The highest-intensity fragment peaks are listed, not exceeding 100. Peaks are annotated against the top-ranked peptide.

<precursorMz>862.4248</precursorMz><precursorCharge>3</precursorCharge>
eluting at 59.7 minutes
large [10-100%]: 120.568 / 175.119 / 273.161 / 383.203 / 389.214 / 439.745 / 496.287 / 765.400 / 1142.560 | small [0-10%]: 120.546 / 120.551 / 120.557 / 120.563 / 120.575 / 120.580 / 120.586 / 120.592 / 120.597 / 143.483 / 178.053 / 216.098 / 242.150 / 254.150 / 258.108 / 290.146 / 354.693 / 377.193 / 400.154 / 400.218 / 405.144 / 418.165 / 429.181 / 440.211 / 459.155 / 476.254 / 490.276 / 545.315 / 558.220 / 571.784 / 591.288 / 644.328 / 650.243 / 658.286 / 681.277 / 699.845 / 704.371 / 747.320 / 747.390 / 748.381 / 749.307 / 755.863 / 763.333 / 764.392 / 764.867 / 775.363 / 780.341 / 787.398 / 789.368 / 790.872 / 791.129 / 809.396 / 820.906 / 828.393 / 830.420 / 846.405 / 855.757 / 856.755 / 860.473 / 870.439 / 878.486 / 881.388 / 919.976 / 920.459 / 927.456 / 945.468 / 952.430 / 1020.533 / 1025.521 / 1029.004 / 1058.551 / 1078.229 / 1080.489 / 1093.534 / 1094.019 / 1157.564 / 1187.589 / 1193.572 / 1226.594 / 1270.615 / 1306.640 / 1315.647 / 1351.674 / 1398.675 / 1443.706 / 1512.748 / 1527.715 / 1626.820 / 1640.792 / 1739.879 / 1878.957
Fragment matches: y_1 +R 175.119, y_2 +D 290.146, y_3 +V 389.214, y_4 +R 545.315, y_4++ 273.161, y_5++ +Y 354.693, y_6 +G 765.400, y_6++ 383.203, y_7 +I 878.486, y_7++ 439.745, y_8++ +I 496.287, y_9 +C[Trioxidation] 1142.560, y_9++ 571.784, y_10 +Q 1270.615, y_12 +GA 1398.675, y_12++ 699.845, y_13 +E 1527.715, y_14 +L 1640.792, y_14++ 820.906, y_15 +V 1739.879, y_15++ 870.439, y_16++ +V 919.976, y_18++ +M[Oxidation]A 1029.004, y_19++ +E 1093.534, y_20++ +Q 1157.564, b_4 400.218, b_8 846.405, b_9 +V 945.468, b_10 +L 1058.551, b_11 +E 1187.589, b_13 +GA 1315.647, b_14 +Q 1443.706, y_6-H2O 747.390, y_6-NH3 748.381, y_7-H2O 860.473, b_3-H2O 254.150, b_6-H2O 658.286, b_8-H2O 828.393, b_9-H2O 927.456, b_12-H2O 1226.594, prec-NH3+++ 856.755, internal IQ 242.150, internal QE 258.108, internal GYR 377.193, internal QEM[Oxidation] 405.144, internal IGYR 490.276
Best candidate: ASIQEM[Oxidation]AVVLEGAQC[Trioxidation]IIGYRVDR
How sure: good, 90%
Modified residues: oxidation on M6 and trioxidation on C15 | Calculated mass: 2584.2625 Da | Bonds covered: 18 of 22 | Protein match: Condensin complex subunit dpy-26 (dpy-26, G5EGE9)

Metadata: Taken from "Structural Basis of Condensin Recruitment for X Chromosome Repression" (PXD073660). In terms of species, the sample is from Caenorhabditis elegans. Experimental condition: treatment: BS3 cross-linking; dose: 0.5 mM BS3; extract: in-gel trypsin digest of cross-linked bands. Proteolysis was carried out with trypsin. MS/MS acquired on Orbitrap Ascend.